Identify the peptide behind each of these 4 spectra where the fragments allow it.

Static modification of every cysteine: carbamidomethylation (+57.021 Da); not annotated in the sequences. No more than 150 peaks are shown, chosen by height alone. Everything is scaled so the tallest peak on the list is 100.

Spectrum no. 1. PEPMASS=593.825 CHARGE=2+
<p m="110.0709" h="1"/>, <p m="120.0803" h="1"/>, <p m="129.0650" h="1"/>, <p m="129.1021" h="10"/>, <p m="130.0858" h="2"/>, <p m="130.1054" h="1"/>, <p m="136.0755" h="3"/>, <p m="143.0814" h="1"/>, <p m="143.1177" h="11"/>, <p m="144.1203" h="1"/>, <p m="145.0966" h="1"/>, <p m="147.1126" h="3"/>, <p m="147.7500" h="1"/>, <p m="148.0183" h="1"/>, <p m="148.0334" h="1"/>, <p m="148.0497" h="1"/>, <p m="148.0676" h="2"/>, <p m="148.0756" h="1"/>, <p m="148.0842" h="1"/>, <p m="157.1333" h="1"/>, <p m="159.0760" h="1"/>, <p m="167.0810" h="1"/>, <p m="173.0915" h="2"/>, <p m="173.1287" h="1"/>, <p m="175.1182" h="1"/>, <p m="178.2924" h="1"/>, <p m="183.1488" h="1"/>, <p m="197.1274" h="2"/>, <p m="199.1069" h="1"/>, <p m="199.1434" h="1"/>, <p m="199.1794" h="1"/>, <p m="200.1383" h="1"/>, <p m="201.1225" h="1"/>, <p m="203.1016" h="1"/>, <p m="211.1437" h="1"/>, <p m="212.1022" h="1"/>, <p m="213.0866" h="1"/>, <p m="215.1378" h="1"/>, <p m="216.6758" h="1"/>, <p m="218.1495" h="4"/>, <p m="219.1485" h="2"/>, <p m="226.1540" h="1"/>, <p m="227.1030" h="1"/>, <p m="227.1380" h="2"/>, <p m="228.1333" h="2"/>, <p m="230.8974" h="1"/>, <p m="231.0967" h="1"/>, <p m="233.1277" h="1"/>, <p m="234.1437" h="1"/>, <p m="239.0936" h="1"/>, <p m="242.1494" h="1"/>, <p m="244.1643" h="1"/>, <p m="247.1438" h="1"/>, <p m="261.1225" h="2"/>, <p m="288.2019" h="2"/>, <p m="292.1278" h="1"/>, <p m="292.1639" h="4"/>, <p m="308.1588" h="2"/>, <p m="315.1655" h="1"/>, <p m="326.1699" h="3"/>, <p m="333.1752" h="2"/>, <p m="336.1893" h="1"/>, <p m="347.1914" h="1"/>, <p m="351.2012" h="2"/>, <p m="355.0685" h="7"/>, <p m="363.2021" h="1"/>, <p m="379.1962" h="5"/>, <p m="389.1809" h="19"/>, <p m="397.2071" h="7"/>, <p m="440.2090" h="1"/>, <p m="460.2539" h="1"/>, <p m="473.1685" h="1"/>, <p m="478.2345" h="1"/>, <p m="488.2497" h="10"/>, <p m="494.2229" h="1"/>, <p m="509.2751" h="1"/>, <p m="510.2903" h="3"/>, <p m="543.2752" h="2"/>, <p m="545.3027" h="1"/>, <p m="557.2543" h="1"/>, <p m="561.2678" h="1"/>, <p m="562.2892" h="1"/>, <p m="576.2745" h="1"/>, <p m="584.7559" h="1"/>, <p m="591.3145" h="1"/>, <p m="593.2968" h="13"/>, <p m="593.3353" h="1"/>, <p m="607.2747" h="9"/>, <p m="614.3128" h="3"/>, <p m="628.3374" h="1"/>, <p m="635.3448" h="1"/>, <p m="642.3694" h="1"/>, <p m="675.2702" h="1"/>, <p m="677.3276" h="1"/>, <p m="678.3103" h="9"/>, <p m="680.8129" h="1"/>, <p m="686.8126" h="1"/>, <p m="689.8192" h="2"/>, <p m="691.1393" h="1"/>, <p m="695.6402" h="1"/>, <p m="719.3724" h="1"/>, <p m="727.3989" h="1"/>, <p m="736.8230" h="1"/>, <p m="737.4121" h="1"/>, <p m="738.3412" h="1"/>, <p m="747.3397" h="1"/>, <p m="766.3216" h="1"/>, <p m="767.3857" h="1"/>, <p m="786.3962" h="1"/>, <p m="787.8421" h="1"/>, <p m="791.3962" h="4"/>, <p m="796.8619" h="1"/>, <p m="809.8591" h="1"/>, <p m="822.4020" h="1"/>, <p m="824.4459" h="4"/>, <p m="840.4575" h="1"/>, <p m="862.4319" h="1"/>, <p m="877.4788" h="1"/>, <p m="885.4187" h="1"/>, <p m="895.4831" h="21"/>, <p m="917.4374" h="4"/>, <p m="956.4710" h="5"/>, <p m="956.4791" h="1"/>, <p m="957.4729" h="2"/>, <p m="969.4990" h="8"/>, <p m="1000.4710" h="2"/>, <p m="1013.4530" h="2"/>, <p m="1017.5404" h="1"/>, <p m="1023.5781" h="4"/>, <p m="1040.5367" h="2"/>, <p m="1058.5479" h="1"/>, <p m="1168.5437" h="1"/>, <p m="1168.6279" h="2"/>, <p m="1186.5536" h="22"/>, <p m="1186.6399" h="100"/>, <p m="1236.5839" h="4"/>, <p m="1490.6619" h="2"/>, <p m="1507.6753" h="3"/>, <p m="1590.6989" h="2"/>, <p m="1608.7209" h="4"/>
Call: YKASIAALEAK and a sodium ion in place of a proton (+21.982 Da), position not fixed by the fragments
Confidence: 0.90
What each peak is: y1-H2O 129.1021 | y1-NH3 130.0858 | y1-H2O isotope 130.1054 | Imm-Y 136.0755 | y1 147.1126 | y2-H2O 200.1383 | y2-NH3 201.1225 | y2 218.1495 | b2 292.1639 | b3 363.2021 | b5-H2O 545.3027 | y7 737.4121 | y8 824.4459 | y9-H2O 877.4788 | y9 895.4831 | b9 969.4990 | y10 1023.5781 | b10 1040.5367 | parent 1186.6399

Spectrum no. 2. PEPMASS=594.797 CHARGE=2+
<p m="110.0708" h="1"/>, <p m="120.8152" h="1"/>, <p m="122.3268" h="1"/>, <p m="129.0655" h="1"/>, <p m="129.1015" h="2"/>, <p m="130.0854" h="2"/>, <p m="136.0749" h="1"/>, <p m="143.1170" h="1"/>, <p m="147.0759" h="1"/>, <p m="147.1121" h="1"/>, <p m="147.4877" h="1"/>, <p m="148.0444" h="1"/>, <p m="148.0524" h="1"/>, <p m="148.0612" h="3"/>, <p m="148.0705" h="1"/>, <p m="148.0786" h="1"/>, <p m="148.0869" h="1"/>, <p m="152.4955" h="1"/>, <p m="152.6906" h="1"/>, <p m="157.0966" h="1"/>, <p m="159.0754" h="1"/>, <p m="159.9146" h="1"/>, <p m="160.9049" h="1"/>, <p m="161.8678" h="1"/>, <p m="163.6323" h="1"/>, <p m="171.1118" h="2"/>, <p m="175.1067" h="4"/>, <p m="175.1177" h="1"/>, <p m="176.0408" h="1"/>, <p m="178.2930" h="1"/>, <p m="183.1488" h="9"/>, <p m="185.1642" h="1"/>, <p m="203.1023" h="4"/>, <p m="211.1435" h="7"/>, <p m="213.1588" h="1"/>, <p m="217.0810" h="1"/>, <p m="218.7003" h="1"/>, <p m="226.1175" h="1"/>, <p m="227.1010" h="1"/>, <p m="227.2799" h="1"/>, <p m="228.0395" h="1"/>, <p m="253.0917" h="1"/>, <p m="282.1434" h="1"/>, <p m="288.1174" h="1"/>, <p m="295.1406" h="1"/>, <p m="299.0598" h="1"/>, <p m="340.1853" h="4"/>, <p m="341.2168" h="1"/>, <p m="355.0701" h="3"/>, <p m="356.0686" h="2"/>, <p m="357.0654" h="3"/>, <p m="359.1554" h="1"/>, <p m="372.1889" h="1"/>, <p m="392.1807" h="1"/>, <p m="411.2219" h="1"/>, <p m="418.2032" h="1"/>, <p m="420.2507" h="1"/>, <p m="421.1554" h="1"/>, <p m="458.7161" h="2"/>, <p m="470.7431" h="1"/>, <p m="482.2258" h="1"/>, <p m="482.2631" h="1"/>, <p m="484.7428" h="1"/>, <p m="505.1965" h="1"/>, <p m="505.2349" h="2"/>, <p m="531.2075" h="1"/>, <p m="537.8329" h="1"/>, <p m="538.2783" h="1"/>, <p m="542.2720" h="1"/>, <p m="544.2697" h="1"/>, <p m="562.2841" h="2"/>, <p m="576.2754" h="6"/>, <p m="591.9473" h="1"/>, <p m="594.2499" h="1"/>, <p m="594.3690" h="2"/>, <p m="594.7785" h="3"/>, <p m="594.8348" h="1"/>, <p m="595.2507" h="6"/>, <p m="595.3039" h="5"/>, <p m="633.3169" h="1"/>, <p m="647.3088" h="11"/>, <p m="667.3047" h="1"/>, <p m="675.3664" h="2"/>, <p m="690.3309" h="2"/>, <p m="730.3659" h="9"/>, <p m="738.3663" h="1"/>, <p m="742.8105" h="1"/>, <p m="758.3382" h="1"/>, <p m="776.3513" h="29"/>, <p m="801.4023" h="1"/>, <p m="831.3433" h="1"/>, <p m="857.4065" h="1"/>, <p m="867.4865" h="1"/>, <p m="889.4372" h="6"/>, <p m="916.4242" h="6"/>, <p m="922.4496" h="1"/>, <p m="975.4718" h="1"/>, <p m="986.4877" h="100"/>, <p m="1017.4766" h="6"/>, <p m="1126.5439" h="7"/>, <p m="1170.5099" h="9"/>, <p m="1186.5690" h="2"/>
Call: TTPIEAASS[Formyl]GAR
Confidence: 0.45
Other contenders: TTPIEAAS[Formyl]SGAR [0.45]
The site of the modification is ambiguous.
What each peak is for the first candidate: GA internal 129.0655 | AS internal 159.0754 | a2 175.1067 | y1 175.1177 | PI-CO internal 183.1488 | b2 203.1023 | PI internal 211.1435 | b3-H2O 282.1434 | PIE internal 340.1853 | EAAS internal 359.1554 | PIEA internal 411.2219 | y4 418.2032 | PIEAA internal 482.2631 | y10-H2O^2+ 484.7428 | y5 505.2349 | y11^2+ 544.2697 | y6 576.2754 | y7 647.3088 | y8-H2O 758.3382 | y8 776.3513 | y9 889.4372 | y10 986.4877

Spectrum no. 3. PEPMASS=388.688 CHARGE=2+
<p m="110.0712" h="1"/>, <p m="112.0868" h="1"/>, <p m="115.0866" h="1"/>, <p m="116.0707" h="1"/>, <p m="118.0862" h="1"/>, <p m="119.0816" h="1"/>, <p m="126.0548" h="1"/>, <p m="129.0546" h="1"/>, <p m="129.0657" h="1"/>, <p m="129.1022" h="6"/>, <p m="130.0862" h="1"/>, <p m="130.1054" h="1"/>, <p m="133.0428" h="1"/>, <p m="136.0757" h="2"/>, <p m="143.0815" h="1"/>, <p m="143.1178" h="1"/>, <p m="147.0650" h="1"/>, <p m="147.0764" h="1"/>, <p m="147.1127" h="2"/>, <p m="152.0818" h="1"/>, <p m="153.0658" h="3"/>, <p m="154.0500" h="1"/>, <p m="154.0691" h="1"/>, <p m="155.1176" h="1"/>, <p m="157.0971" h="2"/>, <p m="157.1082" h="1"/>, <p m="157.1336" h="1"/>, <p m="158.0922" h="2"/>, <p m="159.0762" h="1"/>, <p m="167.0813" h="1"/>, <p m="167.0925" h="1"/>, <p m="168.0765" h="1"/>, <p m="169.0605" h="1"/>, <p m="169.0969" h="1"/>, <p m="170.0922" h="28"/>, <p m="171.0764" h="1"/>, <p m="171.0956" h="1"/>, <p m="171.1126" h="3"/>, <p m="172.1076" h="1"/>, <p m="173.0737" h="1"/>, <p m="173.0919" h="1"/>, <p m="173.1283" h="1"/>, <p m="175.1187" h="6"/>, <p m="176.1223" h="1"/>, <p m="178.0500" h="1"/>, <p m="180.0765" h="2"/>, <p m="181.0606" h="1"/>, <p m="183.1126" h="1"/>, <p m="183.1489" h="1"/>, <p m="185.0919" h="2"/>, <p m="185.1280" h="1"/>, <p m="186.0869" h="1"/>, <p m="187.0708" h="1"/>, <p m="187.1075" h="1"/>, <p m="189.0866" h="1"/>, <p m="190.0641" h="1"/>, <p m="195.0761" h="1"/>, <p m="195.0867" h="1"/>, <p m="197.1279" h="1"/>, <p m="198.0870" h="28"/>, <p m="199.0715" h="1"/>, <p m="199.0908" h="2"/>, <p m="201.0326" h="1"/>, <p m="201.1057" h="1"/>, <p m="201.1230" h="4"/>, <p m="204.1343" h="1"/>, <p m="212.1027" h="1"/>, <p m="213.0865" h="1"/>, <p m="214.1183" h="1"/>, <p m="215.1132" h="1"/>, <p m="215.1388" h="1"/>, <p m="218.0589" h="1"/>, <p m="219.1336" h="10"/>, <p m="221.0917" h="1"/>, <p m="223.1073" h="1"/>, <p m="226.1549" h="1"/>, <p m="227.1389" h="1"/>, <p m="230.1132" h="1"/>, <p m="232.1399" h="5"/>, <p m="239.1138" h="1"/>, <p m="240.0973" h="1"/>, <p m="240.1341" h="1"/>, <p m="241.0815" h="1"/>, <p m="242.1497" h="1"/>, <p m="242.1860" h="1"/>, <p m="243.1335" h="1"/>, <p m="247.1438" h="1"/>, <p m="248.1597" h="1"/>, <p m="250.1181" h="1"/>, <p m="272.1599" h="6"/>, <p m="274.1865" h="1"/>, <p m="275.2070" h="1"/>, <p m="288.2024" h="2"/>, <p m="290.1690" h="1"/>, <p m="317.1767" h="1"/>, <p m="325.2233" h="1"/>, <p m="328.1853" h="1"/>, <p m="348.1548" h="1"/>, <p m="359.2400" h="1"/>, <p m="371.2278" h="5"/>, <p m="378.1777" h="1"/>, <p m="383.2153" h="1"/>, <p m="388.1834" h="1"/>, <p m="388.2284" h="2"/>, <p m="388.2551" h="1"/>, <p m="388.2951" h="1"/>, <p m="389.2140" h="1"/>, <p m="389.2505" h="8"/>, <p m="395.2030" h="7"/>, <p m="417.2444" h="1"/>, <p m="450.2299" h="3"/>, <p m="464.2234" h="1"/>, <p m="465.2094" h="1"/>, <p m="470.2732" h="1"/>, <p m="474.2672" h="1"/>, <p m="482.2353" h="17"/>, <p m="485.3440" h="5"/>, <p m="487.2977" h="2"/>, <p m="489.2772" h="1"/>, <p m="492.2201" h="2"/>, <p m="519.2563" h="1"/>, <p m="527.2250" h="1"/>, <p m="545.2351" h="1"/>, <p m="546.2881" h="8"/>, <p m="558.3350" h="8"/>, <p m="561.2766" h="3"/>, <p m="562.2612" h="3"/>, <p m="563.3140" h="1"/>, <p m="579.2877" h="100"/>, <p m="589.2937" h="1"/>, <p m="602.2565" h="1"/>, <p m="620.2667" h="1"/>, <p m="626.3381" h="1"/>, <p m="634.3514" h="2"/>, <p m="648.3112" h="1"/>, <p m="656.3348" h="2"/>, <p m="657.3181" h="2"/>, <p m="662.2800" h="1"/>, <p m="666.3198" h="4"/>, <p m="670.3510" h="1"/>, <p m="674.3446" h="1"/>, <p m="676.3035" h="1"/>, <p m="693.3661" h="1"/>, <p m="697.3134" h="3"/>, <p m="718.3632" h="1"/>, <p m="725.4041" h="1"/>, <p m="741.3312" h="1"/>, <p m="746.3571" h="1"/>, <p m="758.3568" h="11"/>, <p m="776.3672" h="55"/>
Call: QS[Dehydrated]PSYGR
Confidence: 0.70
What each peak is: Imm-R-NH3 112.0868 | Imm-Y 136.0757 | PS-CO internal 157.0971 | y1-H2O 157.1082 | y1-NH3 158.0922 | S[Dehydrated]P internal 167.0813 | a2 170.0922 | a2 isotope 171.0956 | y1 175.1187 | y1 isotope 176.1223 | b2-H2O 180.0765 | b2-NH3 181.0606 | PS internal 185.0919 | b2 198.0870 | b2 isotope 199.0908 | y2-NH3 215.1132 | YG internal 221.0917 | y2 232.1399 | PSY internal 348.1548 | y3-NH3 378.1777 | y3 395.2030 | y4-H2O 464.2234 | y4-NH3 465.2094 | y4 482.2353 | b5-H2O 527.2250 | b5 545.2351 | y5-H2O 561.2766 | y5-NH3 562.2612 | y5 579.2877 | b6 602.2565 | y6 648.3112 | parent 776.3672

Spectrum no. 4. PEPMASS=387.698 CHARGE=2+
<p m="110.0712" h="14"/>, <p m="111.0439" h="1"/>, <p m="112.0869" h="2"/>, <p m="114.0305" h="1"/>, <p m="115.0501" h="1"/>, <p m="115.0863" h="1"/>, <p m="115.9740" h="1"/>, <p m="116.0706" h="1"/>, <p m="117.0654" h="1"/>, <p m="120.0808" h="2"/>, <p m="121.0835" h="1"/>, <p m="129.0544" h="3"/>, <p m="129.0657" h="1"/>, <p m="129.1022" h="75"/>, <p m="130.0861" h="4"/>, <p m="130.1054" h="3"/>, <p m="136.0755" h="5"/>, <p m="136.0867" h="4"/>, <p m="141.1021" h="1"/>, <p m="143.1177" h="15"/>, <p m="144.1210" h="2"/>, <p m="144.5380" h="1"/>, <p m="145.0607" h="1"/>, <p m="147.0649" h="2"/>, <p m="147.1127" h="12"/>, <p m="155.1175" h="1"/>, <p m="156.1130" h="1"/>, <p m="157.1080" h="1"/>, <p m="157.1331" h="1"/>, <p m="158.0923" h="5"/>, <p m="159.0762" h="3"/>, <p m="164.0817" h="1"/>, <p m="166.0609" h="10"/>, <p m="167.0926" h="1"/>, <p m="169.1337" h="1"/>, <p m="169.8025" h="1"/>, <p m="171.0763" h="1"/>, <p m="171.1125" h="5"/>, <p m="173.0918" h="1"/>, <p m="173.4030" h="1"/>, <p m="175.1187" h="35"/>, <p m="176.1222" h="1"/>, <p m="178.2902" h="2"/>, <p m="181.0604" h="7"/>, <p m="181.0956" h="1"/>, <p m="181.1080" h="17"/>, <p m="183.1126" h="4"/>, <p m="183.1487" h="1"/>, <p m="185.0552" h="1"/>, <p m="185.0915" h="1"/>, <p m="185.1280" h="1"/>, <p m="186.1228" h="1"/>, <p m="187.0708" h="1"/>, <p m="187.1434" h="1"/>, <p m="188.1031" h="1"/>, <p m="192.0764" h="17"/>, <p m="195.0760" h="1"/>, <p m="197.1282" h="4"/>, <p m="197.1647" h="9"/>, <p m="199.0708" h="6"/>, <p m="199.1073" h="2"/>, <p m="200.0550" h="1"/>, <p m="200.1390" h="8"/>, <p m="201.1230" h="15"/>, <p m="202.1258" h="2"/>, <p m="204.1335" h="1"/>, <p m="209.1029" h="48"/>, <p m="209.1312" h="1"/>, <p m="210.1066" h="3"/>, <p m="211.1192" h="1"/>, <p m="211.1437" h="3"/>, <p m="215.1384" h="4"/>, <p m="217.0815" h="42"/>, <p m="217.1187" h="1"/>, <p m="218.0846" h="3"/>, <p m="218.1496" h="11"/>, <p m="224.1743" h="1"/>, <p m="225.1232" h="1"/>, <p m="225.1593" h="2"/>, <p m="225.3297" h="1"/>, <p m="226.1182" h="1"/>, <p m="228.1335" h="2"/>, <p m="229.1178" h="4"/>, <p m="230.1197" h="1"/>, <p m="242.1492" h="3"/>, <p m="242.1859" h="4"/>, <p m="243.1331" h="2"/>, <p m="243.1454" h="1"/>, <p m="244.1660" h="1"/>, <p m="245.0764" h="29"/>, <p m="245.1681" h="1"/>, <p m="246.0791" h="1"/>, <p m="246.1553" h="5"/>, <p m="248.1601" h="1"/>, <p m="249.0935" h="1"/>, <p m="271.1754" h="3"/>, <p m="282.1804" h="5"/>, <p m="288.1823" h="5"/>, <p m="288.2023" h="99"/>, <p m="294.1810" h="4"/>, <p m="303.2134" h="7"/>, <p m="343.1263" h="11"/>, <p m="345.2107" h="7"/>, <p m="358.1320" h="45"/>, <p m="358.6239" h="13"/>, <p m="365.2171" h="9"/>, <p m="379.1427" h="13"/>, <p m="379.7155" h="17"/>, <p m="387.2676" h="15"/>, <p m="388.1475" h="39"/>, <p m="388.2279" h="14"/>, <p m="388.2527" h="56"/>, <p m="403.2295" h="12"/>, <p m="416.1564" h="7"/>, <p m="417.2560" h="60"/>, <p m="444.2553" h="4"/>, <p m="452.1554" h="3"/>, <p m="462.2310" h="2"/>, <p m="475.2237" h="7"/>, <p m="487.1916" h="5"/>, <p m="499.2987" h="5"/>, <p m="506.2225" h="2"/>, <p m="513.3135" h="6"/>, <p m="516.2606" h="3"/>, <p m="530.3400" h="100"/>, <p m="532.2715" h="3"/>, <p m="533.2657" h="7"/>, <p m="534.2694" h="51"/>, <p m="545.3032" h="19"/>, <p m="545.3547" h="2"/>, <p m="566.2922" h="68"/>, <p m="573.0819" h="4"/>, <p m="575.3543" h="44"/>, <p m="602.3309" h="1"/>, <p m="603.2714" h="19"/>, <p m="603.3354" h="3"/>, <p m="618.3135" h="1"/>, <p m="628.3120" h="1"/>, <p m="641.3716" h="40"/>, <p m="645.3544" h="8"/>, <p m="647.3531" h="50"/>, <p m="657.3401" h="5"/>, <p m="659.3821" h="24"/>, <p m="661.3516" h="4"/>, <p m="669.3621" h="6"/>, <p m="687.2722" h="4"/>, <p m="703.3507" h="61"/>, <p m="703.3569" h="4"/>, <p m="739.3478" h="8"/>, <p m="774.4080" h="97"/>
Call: NGN[Ammonia-loss]FALR
Confidence: 0.20
Other contenders: N[Ammonia-loss]GNFALR [0.15]
The site of the modification is ambiguous.
What each peak is for the first candidate: Imm-R-NH3 112.0869 | Imm-F 120.0808 | Imm-F isotope 121.0835 | y1-H2O 157.1080 | y1-NH3 158.0923 | y1 175.1187 | y1 isotope 176.1222 | y2-NH3 271.1754 | y2 288.2023 | b4 416.1564 | b5 487.1916

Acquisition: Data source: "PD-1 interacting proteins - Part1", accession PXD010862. Source species: Mus musculus. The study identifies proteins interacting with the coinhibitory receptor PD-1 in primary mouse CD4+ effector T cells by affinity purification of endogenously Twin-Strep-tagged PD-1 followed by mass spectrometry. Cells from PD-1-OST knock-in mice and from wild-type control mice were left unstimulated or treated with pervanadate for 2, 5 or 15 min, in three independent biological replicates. Proteolytic enzyme: trypsin. Which instrument? Orbitrap Fusion Lumos. Processing: isotope clusters collapsed and converted to charge 1; other peaks left as measured.